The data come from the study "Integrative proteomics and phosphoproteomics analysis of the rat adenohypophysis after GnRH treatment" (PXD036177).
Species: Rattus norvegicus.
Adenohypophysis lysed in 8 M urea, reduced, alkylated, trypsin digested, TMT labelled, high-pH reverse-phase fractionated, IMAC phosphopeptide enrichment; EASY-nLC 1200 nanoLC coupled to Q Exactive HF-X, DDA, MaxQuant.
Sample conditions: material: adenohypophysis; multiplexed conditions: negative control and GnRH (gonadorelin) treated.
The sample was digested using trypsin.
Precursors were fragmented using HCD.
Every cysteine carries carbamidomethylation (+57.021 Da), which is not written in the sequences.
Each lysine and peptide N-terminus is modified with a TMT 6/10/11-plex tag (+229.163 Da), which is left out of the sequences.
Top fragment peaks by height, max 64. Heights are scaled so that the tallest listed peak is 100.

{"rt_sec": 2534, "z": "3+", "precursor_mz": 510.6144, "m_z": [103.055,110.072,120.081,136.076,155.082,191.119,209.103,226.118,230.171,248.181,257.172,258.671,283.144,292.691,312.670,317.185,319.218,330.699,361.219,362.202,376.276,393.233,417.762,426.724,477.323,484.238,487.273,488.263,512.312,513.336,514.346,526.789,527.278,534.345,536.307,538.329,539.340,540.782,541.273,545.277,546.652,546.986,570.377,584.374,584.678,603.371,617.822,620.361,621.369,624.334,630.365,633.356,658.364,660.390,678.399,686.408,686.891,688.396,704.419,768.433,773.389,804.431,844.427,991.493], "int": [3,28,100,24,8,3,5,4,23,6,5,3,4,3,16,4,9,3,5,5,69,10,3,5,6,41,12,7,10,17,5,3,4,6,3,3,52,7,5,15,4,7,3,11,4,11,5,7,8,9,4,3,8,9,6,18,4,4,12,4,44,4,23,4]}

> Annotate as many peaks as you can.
{"376.28": "y1", "539.34": "y2", "686.41": "y3", "545.28": "b3", "658.36": "b4", "773.39": "b5", "844.43": "b6", "991.49": "b7", "630.37": "a4", "120.08": "imm F", "136.08": "imm Y", "230.17": "whole tag"}

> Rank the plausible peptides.
#1 EEGLN(deam)AFYK [very strong, 99%]

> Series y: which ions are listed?
y1, y2 and y3.